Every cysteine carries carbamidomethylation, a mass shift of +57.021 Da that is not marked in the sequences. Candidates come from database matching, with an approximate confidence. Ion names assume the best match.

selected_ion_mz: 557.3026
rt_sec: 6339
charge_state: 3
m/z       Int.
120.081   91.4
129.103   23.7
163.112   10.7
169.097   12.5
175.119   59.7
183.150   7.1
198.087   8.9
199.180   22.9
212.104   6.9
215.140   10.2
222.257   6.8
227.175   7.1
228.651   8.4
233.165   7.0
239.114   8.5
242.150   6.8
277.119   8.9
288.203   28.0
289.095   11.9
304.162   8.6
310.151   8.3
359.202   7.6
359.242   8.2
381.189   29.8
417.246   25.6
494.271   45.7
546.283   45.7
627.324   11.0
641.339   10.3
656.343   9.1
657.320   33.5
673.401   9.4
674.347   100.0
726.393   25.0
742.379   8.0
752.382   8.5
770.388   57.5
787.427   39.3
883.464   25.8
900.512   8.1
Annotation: {"y1": 175.119, "y2": 304.162, "y3": 417.246, "y4": 546.283, "y5": 674.347, "y6": 787.427, "y7": 900.512, "b2": 239.114, "b3": 310.151, "b4": 381.189, "b5": 494.271, "b6": 641.339, "b7": 770.388, "b8": 883.464, "b11(2+)": 627.324, "y5-H2O": 656.343, "y5-NH3": 657.320, "b7-H2O": 752.382, "int(LL-CO)": 199.180, "int(LL)": 227.175, "int(LQ)": 242.150, "int(FE)": 277.119, "imm. F": 120.081}
Leading candidate: THAALFELLQELER [0.99]
Theoretical neutral mass: 1668.8835 Da; Mass error: +1.5 ppm; Explained intensity: 77%; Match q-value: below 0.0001; Protein's organism: Myxococcus xanthus; Measured neutral mass: 1668.886 Da; Residues the ladder does not order: T1-H2

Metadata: The specimen is from Myxococcus xanthus DK 1622. Sample details: strain: DK1622 derivative. The protease here was trypsin. Which instrument? Q Exactive.